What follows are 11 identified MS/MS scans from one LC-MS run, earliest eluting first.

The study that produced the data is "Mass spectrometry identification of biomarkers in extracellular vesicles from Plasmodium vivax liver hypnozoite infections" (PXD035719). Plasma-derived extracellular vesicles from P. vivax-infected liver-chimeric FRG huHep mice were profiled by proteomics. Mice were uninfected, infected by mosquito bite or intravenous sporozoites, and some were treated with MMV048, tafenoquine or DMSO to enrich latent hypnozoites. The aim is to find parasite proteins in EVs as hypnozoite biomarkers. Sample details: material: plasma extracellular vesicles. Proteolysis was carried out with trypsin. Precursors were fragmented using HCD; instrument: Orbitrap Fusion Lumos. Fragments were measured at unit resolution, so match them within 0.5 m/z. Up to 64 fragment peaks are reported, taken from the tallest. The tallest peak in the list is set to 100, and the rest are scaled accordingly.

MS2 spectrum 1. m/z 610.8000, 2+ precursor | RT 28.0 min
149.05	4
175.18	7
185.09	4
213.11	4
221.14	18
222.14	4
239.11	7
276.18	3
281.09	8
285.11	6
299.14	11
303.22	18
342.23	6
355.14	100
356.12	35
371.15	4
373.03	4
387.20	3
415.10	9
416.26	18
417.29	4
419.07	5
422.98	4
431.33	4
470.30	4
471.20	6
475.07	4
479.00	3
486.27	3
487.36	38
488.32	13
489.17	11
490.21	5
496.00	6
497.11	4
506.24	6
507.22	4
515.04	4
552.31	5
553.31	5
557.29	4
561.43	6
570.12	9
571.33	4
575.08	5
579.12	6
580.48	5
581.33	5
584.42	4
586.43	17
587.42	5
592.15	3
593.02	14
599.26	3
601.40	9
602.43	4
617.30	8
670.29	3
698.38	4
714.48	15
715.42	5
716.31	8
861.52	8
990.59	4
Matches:
1. ETEM[+15.9949]QVAIQR (prob. 99%)
PTMs: oxidation on M4
Error: -1.0 ppm
Fragment assignments: 175.18 is y1; 213.11 is b2-H2O; 303.22 is y2; 342.23 is b3-H2O; 416.26 is y3; 417.29 is y3 iso1; 431.33 is y7^2+; 470.30 is y4-NH3; 487.36 is y4; 488.32 is y4 iso1; 586.43 is y5; 587.42 is y5 iso1; 617.30 is b5-H2O; 714.48 is y6; 715.42 is y6 iso1; 716.31 is b6-H2O; 861.52 is y7; 990.59 is y8

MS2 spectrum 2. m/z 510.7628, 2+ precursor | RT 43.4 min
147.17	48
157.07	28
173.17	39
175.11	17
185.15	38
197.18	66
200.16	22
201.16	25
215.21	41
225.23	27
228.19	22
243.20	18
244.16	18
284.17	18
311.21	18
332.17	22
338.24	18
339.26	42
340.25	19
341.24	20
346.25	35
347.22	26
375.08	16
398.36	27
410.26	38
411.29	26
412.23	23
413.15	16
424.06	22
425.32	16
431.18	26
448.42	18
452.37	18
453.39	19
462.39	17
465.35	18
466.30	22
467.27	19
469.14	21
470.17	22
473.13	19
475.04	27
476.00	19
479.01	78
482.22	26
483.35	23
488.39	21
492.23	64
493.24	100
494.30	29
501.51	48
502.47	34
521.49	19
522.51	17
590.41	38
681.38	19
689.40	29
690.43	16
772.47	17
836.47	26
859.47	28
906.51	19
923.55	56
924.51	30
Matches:
1. PSM[+15.9949]VGWTVK (prob. 99%)
PTMs: oxidation on M3
Error: +0.0 ppm
Fragment assignments: 147.17 is y1; 157.07 is a2; 185.15 is b2; 228.19 is y2-H2O; 332.17 is b3; 431.18 is b4; 462.39 is y8^2+; 470.17 is b5-H2O; 488.39 is b5; 501.51 is precursor-H2O^2+; 590.41 is y5; 689.40 is y6; 690.43 is y6 iso1; 836.47 is y7; 906.51 is y8-NH3; 923.55 is y8; 924.51 is y8 iso1

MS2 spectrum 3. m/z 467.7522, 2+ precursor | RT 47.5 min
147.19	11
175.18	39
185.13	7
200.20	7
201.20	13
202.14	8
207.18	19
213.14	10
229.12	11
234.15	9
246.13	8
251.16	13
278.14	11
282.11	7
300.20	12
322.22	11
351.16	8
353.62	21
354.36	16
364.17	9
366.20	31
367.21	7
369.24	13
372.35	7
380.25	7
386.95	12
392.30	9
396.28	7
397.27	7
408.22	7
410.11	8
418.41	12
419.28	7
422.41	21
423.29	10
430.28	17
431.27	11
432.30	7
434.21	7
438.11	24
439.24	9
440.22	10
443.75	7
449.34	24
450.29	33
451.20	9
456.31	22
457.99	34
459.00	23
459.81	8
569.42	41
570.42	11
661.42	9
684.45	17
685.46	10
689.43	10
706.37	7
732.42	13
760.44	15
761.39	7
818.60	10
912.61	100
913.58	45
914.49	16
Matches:
1. VEDIPLAR plus a sodium ion in place of a proton (+21.982 Da), site not determined (prob. 90%)
Fragment assignments: 175.18 is y1; 246.13 is y2; 251.16 is b2; 366.20 is b3; 367.21 is b3 iso1; 418.41 is y7^2+; 456.31 is y4; 569.42 is y5; 570.42 is y5 iso1; 661.42 is a6; 684.45 is y6; 689.43 is b6; 732.42 is a7; 760.44 is b7; 761.39 is b7 iso1

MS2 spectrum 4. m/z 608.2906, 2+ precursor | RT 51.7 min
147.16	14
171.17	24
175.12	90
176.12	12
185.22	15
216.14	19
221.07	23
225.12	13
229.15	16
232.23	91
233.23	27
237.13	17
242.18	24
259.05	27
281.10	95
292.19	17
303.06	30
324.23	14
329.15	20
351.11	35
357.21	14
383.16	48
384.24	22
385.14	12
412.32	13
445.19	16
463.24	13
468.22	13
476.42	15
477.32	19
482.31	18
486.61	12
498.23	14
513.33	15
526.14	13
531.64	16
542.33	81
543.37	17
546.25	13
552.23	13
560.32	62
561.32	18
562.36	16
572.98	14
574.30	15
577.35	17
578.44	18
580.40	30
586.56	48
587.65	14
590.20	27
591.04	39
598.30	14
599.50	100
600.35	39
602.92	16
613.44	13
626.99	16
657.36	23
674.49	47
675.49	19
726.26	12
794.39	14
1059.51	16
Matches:
1. YGALDLTNNGR + a sodium ion in place of a proton (+21.982 Da) (site open) (prob. 90%)
Fragment assignments: 175.12 is y1; 221.07 is b2; 232.23 is y2; 281.10 is y5^2+; 292.19 is b3; 542.33 is b5; 543.37 is b5 iso1; 599.50 is precursor-H2O^2+; 674.49 is y6; 675.49 is y6 iso1; 794.39 is y7-NH3

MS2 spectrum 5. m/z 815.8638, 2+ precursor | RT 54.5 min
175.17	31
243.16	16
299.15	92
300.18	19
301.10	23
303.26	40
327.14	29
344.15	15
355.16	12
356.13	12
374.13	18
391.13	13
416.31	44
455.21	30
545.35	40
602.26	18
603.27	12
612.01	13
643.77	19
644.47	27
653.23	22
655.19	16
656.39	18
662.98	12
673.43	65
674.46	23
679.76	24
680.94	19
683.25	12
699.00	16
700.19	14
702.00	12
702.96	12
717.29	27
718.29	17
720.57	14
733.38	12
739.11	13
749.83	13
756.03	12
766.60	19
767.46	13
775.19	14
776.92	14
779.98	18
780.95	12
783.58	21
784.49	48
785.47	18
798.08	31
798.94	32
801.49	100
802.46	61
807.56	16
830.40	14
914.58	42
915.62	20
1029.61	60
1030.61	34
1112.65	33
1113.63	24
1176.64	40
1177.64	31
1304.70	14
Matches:
1. M[+31.9898]YQM[+15.9949]DIQQELQR (prob. 85%)
PTMs: dioxidation on M1 and oxidation on M4
Error: +0.2 ppm
Fragment assignments: 175.17 is y1; 299.15 is a2; 303.26 is y2; 327.14 is b2; 416.31 is y3; 455.21 is b3; 545.35 is y4; 602.26 is b4; 656.39 is y5-NH3; 673.43 is y5; 674.46 is y5 iso1; 717.29 is b5; 784.49 is y6-NH3; 785.47 is y6-NH3 iso1; 801.49 is y6; 802.46 is y6 iso1; 830.40 is b6; 914.58 is y7; 915.62 is y7 iso1; 1029.61 is y8; 1030.61 is y8 iso1; 1176.64 is y9; 1177.64 is y9 iso1; 1304.70 is y10

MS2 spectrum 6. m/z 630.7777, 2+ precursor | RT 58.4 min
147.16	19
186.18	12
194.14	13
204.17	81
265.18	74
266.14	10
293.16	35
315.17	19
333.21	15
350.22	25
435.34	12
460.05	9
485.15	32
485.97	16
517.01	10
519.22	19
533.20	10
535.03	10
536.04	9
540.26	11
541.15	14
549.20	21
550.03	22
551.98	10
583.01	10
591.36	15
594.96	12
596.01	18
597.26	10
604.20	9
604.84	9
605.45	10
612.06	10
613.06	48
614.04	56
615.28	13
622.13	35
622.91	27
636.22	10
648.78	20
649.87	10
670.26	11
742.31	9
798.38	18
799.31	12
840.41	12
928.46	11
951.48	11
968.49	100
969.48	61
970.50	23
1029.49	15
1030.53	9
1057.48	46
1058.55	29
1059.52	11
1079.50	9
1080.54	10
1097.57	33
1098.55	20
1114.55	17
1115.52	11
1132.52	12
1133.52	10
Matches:
1. YEGLQEWEGK plus a sodium ion in place of a proton (+21.982 Da), site not determined (prob. 90%)
Fragment assignments: 147.16 is y1; 186.18 is y2-H2O; 204.17 is y2; 265.18 is a2; 293.16 is b2; 315.17 is y3-H2O; 333.21 is y3; 350.22 is b3; 435.34 is a4; 485.15 is y8^2+; 519.22 is y4; 591.36 is b5; 622.13 is precursor-H2O^2+; 670.26 is y5; 742.31 is b6; 798.38 is y6; 928.46 is b7; 951.48 is y8-NH3; 968.49 is y8; 969.48 is y8 iso1; 1029.49 is a8; 1057.48 is b8; 1058.55 is b8 iso1; 1079.50 is y9-H2O; 1080.54 is y9-NH3; 1097.57 is y9; 1098.55 is y9 iso1; 1114.55 is b9; 1115.52 is b9 iso1

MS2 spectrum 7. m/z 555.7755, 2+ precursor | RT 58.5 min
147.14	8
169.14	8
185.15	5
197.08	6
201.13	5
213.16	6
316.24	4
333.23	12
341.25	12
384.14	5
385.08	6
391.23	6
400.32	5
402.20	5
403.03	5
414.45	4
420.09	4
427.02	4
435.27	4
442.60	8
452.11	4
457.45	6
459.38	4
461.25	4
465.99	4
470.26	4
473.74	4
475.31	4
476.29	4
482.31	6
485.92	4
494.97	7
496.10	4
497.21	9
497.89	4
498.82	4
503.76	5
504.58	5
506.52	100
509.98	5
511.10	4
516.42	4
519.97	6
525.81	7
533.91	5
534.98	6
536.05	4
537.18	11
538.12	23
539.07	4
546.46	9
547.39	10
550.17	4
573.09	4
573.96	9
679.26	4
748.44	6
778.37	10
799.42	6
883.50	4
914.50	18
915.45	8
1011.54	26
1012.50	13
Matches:
1. VPDTITEWK plus a sodium ion in place of a proton (+21.982 Da), site not determined (prob. 90%)
Fragment assignments: 147.14 is y1; 169.14 is a2; 197.08 is b2; 316.24 is y2-NH3; 333.23 is y2; 497.21 is y8-H2O^2+; 506.52 is y8^2+; 778.37 is b7; 799.42 is y6; 914.50 is y7; 915.45 is y7 iso1; 1011.54 is y8; 1012.50 is y8 iso1

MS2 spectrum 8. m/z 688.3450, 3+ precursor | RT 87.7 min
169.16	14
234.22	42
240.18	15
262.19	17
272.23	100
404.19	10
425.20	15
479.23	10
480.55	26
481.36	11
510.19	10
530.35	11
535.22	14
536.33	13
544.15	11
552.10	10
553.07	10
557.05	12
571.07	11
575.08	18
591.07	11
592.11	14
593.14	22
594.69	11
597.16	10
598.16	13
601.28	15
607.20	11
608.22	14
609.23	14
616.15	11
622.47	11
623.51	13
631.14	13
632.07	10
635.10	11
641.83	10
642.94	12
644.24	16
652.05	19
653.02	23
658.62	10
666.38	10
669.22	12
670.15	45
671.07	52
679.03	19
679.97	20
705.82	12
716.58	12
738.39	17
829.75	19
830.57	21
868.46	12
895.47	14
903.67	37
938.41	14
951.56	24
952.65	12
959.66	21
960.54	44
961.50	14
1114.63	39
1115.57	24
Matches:
1. GSIFNLGSHVLSLEQGNM[+31.9898]K (prob. 85%)
PTMs: dioxidation on M18
Error: -1.1 ppm
Fragment assignments: 240.18 is b3-H2O; 607.20 is b12^2+; 609.23 is y5; 644.24 is y11^2+; 716.58 is y13^2+; 738.39 is y6; 903.67 is y16^2+; 938.41 is y8

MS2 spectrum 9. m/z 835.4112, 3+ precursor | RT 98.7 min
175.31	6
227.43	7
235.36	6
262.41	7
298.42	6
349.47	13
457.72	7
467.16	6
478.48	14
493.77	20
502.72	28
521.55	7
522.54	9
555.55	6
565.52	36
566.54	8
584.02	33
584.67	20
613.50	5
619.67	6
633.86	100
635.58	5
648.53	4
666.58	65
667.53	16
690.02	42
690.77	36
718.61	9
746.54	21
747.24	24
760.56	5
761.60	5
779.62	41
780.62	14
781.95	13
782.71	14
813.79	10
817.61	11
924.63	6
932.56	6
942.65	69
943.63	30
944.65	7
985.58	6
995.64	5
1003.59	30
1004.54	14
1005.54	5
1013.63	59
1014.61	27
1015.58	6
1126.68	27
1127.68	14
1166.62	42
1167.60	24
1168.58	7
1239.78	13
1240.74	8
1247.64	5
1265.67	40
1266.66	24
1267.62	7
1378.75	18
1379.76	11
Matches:
1. APSAEVEM[+15.9949]TAYVLLAYLTSESSR (prob. 95%)
PTMs: oxidation on M8
Error: -1.4 ppm
Fragment assignments: 262.41 is y2; 349.47 is y3; 478.48 is y4; 555.55 is b6; 565.52 is y5; 566.54 is y5 iso1; 584.02 is b11^2+; 648.53 is y6-H2O; 666.58 is y6; 667.53 is y6 iso1; 690.02 is b13^2+; 746.54 is b14^2+; 761.60 is y7-H2O; 779.62 is y7; 780.62 is y7 iso1; 781.95 is b15^2+; 924.63 is y8-H2O; 932.56 is b9; 942.65 is y8; 943.63 is y8 iso1; 985.58 is b10-H2O; 995.64 is y9-H2O; 1003.59 is b10; 1004.54 is b10 iso1; 1013.63 is y9; 1014.61 is y9 iso1; 1126.68 is y10; 1127.68 is y10 iso1; 1166.62 is b11; 1167.60 is b11 iso1; 1239.78 is y11; 1240.74 is y11 iso1; 1247.64 is b12-H2O; 1265.67 is b12; 1266.66 is b12 iso1; 1378.75 is b13; 1379.76 is b13 iso1

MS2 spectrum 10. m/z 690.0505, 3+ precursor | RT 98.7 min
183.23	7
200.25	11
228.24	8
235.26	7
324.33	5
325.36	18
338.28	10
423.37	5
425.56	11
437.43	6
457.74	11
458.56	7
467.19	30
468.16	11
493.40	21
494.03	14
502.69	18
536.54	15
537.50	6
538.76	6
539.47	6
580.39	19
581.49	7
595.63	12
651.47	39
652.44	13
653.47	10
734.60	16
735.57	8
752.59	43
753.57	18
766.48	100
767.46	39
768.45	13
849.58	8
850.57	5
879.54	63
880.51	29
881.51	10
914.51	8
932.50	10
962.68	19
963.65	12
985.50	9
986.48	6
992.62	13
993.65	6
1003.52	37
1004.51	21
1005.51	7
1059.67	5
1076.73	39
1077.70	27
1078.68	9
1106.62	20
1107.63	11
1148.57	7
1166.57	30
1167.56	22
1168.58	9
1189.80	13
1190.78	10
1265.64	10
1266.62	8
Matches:
1. VPLLLSEPINIIDALEM[+31.9898]R (prob. 90%)
PTMs: dioxidation on M17
Error: +0.5 ppm
Fragment assignments: 338.28 is y2; 423.37 is b4; 425.56 is b8^2+; 467.19 is y3; 468.16 is y3 iso1; 536.54 is b5; 537.50 is b5 iso1; 580.39 is y4; 581.49 is y4 iso1; 595.63 is b11^2+; 651.47 is y5; 652.44 is y5 iso1; 734.60 is b7-H2O; 735.57 is b7-H2O iso1; 752.59 is b7; 753.57 is b7 iso1; 766.48 is y6; 767.46 is y6 iso1; 849.58 is b8; 850.57 is b8 iso1; 879.54 is y7; 880.51 is y7 iso1; 962.68 is b9; 963.65 is b9 iso1; 985.50 is y17^2+; 992.62 is y8; 993.65 is y8 iso1; 1059.67 is b10-NH3; 1076.73 is b10; 1077.70 is b10 iso1; 1106.62 is y9; 1107.63 is y9 iso1; 1189.80 is b11; 1190.78 is b11 iso1

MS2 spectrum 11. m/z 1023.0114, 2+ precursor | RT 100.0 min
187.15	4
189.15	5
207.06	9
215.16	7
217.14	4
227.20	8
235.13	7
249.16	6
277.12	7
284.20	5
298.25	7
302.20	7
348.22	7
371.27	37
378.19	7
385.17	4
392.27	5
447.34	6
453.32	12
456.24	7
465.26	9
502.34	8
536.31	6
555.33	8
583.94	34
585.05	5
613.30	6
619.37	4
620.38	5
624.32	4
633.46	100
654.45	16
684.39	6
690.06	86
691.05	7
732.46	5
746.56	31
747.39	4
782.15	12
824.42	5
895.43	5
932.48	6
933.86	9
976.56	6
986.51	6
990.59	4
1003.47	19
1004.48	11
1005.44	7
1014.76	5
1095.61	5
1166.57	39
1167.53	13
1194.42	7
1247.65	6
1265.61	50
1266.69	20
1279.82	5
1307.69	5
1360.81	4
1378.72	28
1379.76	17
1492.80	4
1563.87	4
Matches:
1. APSAEVEM[+15.9949]TAYVLLAYLTS (prob. 98%)
PTMs: oxidation on M8
Error: +0.4 ppm
Fragment assignments: 189.15 is y2-H2O; 207.06 is y2; 302.20 is y3-H2O; 456.24 is b5; 465.26 is y4-H2O; 536.31 is y5-H2O; 555.33 is b6; 684.39 is b7; 932.48 is b9; 1003.47 is b10; 1004.48 is b10 iso1; 1095.61 is y10-H2O; 1166.57 is b11; 1167.53 is b11 iso1; 1247.65 is b12-H2O; 1265.61 is b12; 1266.69 is b12 iso1; 1360.81 is b13-H2O; 1378.72 is b13; 1379.76 is b13 iso1